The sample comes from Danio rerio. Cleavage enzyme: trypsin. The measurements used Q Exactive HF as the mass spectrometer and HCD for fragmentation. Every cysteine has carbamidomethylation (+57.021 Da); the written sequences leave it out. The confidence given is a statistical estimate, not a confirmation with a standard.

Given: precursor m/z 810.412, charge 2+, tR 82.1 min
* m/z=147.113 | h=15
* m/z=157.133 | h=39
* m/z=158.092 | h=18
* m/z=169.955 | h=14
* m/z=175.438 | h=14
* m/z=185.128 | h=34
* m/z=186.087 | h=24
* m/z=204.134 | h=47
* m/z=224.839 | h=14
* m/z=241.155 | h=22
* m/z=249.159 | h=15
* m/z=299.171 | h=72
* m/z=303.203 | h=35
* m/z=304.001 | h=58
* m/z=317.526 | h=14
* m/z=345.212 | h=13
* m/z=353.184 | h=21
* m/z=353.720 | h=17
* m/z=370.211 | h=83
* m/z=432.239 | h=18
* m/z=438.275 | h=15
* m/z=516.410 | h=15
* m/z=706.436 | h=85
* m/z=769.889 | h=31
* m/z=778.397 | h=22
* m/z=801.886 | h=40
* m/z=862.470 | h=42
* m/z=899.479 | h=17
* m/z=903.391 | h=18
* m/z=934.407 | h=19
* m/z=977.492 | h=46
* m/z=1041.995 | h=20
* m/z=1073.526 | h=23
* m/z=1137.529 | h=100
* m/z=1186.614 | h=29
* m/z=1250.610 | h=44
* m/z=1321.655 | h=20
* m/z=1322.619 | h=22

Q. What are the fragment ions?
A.
| m/z | ion |
|---|---|
| 147.11 | y1 |
| 204.13 | y2 |
| 303.20 | y3 |
| 862.47 | y8 |
| 977.49 | y9 |
| 1137.53 | y10 |
| 1250.61 | y11 |
| 1321.66 | y12 |
| 185.13 | b2 |
| 299.17 | b3 |
| 370.21 | b4 |
| 1073.53 | y10-CH4SO |
| 1186.61 | y11-CH4SO |
| 353.18 | b4-NH3 |
| 157.13 | a2 |
| 158.09 | int NA-CO |
| 186.09 | int NA |

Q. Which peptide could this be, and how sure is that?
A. ALNALCDGLM(+15.99)LEVGK (prob. 99%)

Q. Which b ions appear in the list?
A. b2, b3 and b4.